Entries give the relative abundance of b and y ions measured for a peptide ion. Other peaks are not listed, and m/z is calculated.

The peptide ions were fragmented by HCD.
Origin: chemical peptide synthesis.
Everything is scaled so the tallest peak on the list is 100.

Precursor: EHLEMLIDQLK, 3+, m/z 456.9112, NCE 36
147.11 32 y1+
260.20 45 y2+
267.11 78 b2+
380.19 76 b3+
388.26 17 y3+
503.28 97 y4+
509.24 100 b4+
616.37 78 y5+
640.28 47 b5+
729.45 14 y6+
753.36 13 b6+

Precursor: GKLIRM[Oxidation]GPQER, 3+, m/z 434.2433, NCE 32
175.12 21 y1+
186.12 30 b2+
265.14 2 y4++
299.21 9 b3+
432.22 2 y3+
445.22 11 y7++
501.76 38 y8++
529.27 6 y4+
558.30 100 y9++
586.29 9 y5+
733.33 2 y6+

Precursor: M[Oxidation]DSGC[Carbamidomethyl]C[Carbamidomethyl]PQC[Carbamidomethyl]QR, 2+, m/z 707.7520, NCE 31
175.12 9 y1+
263.07 34 b2+
303.18 10 y2+
344.66 3 y5++
350.10 9 b3+
407.12 5 b4+
424.68 4 y6++
463.21 21 y3+
504.69 2 y7++
567.15 6 b5+
576.72 5 y9++
591.27 6 y4+
688.32 100 y5+
727.18 4 b6+
848.35 44 y6+
952.30 1 b8+
1008.38 16 y7+
1065.40 33 y8+
1152.43 24 y9+
1267.46 7 y10+

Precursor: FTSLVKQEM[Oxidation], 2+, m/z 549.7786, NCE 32
166.05 63 y1+
249.12 43 b2+
295.10 8 y2+
336.16 5 b3+
382.20 2 y6++
423.15 23 y3+
449.24 4 b4+
548.31 2 b5+
551.25 100 y4+
650.32 74 y5+
763.40 24 y6+
804.46 4 b7+
850.43 84 y7+
933.50 6 b8+
951.48 17 y8+

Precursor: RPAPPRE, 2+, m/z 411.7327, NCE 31
148.06 7 y1+
211.63 3 b4++
249.64 12 y4++
254.16 15 b2+
304.16 2 y2+
325.20 45 b3+
333.68 18 y6++
338.21 24 b6++
401.21 3 y3+
422.25 9 b4+
498.27 35 y4+
519.30 7 b5+
569.30 19 y5+
666.36 100 y6+

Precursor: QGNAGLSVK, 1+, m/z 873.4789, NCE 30
147.11 32 y1+
186.09 12 b2+
246.18 12 y2+
300.13 30 b3+
333.21 100 y3+
371.17 16 b4+
428.19 20 b5+
446.30 36 y4+
503.32 71 y5+
541.27 29 b6+
574.36 39 y6+
628.30 20 b7+
688.40 32 y7+
727.37 14 b8+
745.42 32 y8+